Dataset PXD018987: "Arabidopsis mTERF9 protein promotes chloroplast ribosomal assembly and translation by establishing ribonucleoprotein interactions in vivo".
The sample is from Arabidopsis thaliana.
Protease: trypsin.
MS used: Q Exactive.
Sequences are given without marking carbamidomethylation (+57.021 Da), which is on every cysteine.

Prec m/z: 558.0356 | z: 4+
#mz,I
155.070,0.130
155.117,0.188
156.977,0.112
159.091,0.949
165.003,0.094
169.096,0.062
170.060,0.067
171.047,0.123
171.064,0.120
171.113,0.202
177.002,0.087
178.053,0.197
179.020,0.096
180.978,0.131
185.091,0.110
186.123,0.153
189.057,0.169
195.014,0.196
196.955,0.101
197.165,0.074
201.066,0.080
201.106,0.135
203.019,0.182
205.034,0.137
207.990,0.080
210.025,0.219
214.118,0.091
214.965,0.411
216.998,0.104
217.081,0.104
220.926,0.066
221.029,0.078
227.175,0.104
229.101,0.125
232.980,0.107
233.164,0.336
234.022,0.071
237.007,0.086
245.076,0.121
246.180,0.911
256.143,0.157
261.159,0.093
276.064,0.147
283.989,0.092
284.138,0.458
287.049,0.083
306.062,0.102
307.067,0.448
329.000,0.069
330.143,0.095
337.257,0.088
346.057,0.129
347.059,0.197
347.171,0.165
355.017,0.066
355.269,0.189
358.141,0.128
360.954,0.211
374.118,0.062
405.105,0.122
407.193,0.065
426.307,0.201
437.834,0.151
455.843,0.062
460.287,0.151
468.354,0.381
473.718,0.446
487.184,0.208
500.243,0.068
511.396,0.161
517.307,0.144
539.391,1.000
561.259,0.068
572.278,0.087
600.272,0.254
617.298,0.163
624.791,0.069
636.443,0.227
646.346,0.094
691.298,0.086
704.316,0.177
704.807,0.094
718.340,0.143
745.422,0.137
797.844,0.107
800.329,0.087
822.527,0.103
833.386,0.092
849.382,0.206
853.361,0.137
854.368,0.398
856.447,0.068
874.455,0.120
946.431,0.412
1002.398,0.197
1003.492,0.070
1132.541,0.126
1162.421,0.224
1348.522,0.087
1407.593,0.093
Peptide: KLILAPWCDEEEVERDVK (high, 99%)
Formula: C98H157N25O32S
Theoretical neutral mass: 2228.1147 Da
Precursor error: -0.6 ppm
Matched intensity: 31%
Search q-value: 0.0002
Fragment assignments: y2 at 246.180 | y4 at 517.307 | y5 at 646.346 | y6 at 745.422 | y7 at 874.455 | y8 at 1003.492 | y9 at 1132.541 | y11 at 1407.593 | y11(2+) at 704.316 | b3 at 355.269 | b4 at 468.354 | b5 at 539.391 | b6 at 636.443 | b7 at 822.527 | y7-H2O at 856.447 | b3-H2O at 337.257 | a5 at 511.396 | DEE internal at 374.118 | CDE internal at 405.105 | VERD internal at 500.243 | imm. W at 159.091